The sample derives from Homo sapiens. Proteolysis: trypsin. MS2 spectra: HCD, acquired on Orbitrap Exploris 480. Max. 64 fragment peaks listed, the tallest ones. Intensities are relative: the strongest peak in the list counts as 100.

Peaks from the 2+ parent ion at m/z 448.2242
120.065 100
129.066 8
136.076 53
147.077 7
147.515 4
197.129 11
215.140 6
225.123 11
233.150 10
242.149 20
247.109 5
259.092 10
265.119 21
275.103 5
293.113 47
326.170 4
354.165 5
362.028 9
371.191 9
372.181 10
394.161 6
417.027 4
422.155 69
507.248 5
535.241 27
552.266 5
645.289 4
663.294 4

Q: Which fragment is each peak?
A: 120.065 = y1, 136.076 = immonium Y, 215.140 = y2-H2O, 233.150 = y2, 242.149 = LQ internal, 259.092 = EE internal, 265.119 = a2, 275.103 = b2-H2O, 293.113 = b2, 371.191 = ELQ internal, 394.161 = a3, 422.155 = b3, 507.248 = a4, 535.241 = b4, 645.289 = b5-H2O, 663.294 = b5

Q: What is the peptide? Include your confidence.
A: YEELQIT (secure, 98%)

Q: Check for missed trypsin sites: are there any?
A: Zero.

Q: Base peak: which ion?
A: Ion y1 is the peak at m/z 120.065: the last residue (T), charge 1+.

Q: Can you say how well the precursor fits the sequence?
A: The m/z calculates to 448.2240, so the error is +0.4 ppm.